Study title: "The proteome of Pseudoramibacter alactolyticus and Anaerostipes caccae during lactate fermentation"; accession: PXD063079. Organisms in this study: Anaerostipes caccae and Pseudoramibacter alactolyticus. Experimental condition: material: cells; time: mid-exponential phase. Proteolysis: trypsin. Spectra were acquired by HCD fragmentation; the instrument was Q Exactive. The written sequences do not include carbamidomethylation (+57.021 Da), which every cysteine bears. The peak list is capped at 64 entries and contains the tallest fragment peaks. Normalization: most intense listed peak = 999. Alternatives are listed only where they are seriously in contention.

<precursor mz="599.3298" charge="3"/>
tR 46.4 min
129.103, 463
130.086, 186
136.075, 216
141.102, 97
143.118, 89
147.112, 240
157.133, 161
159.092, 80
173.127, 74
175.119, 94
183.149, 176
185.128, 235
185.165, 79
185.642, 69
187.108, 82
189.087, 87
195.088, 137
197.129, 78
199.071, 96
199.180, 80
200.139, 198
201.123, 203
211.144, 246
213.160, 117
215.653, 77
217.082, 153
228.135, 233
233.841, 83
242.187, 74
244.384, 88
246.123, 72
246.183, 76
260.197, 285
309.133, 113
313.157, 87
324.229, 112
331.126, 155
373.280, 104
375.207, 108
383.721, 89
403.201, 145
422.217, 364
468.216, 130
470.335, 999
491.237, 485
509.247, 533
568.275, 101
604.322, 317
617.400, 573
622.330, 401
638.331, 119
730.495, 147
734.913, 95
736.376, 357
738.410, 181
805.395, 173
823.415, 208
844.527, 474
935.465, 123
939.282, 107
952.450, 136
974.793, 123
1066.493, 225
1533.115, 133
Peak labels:
mz,ion
147.112,y1 +K
260.197,y2 +I
373.280,y3 +I
470.335,y4 +P
617.400,y5 +F
730.495,y6 +I
844.527,y7 +N
195.088,b2 +HG
309.133,b3 +N
422.217,b4 +L
509.247,b5 +S
622.330,b6 +I
736.376,b7 +N
823.415,b8 +S
952.450,b9 +E
1066.493,b10 +N
129.103,y1-H2O
130.086,y1-NH3
242.187,y2-H2O
491.237,b5-H2O
246.123,b5-H2O++
604.322,b6-H2O
805.395,b8-H2O
403.201,b8-H2O++
468.216,b9-NH3++
173.127,int(LS-CO)
183.149,int(PI-CO)
189.087,int(SE-CO)
199.071,int(SE-H2O)
200.139,int(NL-CO)
201.123,int(LS)
211.144,int(PI)
217.082,int(SE)
228.135,int(NL)
324.229,int(PII)
331.126,int(NSE)
Suggested sequence: HGNLSINSENIFPIIK (0.99)
Protein match: Hsp90 protein (ANACAC_01070, B0MBQ0)
Residues: 5-20
Species: Anaerostipes caccae